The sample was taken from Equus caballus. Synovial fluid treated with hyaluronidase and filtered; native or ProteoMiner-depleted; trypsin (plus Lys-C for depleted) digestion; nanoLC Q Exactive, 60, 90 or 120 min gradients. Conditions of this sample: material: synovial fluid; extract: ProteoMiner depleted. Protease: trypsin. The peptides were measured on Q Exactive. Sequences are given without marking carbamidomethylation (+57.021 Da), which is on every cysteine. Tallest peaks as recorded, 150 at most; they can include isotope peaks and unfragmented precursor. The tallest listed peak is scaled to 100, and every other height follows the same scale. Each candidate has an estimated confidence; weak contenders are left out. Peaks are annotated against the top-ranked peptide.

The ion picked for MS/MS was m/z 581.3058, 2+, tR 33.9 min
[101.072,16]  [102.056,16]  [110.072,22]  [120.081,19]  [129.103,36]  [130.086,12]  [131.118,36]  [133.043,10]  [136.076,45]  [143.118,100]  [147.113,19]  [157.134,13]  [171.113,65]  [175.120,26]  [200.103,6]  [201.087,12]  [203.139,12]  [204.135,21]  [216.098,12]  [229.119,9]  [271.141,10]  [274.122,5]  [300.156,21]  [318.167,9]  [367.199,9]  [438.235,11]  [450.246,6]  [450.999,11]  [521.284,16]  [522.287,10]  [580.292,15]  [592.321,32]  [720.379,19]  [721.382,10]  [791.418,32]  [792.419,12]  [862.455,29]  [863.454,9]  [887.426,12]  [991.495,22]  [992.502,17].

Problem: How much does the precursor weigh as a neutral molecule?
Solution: 1160.597 Da; that is (m/z − 1.00728) times 2.

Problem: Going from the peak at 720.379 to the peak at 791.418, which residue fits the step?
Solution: Subtraction gives 71.039, which matches the residue mass of alanine (A) (71.037).

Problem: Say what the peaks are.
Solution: 175.120 y1 +R | 450.246 y3 +FQ | 521.284 y4 +A | 592.321 y5 +A | 720.379 y6 +Q | 791.418 y7 +A | 862.455 y8 +A | 991.495 y9 +E | 171.113 b2 +AV | 300.156 b3 +E | 143.118 a2 | 200.103 internal AQ | 201.087 internal EA | 229.119 internal VE | 271.141 internal AAQ | 101.072 imm(Q) | 102.056 imm(E) | 120.081 imm(F) | 522.287 y4 13C | 721.382 y6 13C | 792.419 y7 13C | 863.454 y8 13C | 992.502 y9 13C

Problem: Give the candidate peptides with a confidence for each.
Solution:
#1 AVEAAQAAFQR 99%